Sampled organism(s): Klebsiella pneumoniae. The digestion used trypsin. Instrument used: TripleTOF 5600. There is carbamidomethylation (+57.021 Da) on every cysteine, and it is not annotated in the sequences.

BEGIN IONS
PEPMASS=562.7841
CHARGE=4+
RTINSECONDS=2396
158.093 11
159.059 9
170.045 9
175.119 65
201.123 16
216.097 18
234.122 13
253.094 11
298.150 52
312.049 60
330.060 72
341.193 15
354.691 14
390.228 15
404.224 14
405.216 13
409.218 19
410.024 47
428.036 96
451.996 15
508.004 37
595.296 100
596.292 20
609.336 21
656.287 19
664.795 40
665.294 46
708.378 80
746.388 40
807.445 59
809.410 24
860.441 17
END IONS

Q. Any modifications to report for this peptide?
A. The answer is no.

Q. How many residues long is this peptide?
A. A total of 19 residues.

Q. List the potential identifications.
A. SHRVDLVICGNHNHSLFSR
Match confidence: firm, 99%
Runners-up: none in contention

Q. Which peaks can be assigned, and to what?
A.
595.296,b5
708.378,b6
175.119,y1
807.445,b7
298.150,b5(2+)
665.294,y11(2+) isotope
746.388,y6
664.795,y11(2+)
609.336,y5
656.287,y11-17(2+)
409.218,y3
860.441,y7
201.123,int. SL
354.691,b6(2+)
404.224,b7(2+)
158.093,y1-17

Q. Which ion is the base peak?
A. The annotation at m/z 595.296 is b5, which stands for the first 5 residues (SHRVD), charge 1+.

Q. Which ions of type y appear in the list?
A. y1, y3, y5, y6, y7 and y11.

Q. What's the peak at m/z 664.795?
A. m/z 664.795 is labelled y11(2+), which refers to the last 11 residues (CGNHNHSLFSR), charge 2+.

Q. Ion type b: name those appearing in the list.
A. b5, b6 and b7.